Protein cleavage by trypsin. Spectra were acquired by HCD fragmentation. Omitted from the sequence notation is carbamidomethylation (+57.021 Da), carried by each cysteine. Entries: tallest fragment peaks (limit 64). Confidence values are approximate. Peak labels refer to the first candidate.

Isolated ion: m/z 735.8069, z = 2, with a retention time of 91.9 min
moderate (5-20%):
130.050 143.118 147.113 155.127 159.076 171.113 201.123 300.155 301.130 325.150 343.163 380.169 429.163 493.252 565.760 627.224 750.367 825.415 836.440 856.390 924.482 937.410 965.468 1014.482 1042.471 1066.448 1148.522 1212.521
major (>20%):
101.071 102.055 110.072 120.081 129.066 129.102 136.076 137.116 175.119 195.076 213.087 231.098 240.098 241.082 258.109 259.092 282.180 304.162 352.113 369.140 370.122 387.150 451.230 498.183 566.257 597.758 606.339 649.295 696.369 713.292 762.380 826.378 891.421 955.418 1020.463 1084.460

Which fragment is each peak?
[(101.071, "immonium Q"), (102.055, "a1+"), (120.081, "immonium F"), (175.119, "y1+"), (231.098, "a2+"), (240.098, "EQ-H2O internal"), (241.082, "b2-H2O+"), (258.109, "EQ internal"), (259.092, "b2+"), (304.162, "y2+"), (369.140, "b3-H2O+"), (370.122, "b3-NH3+"), (387.150, "b3+"), (451.230, "y3+"), (498.183, "b4-H2O+"), (566.257, "y4+"), (597.758, "y9-H2O++"), (627.224, "b5-H2O+"), (649.295, "y5-CH4SO+"), (713.292, "y5+"), (762.380, "y6-CH4SO+"), (826.378, "y6+"), (891.421, "y7-CH4SO+"), (937.410, "y7-H2O+"), (955.418, "y7+"), (1020.463, "y8-CH4SO+"), (1066.448, "y8-H2O+"), (1084.460, "y8+"), (1148.522, "y9-CH4SO+"), (1212.521, "y9+")]

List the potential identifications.
- EEQEELM(ox)DFER [almost certain, 99%]

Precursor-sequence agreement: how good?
+0.8 ppm, based on a calculated m/z of 735.8063.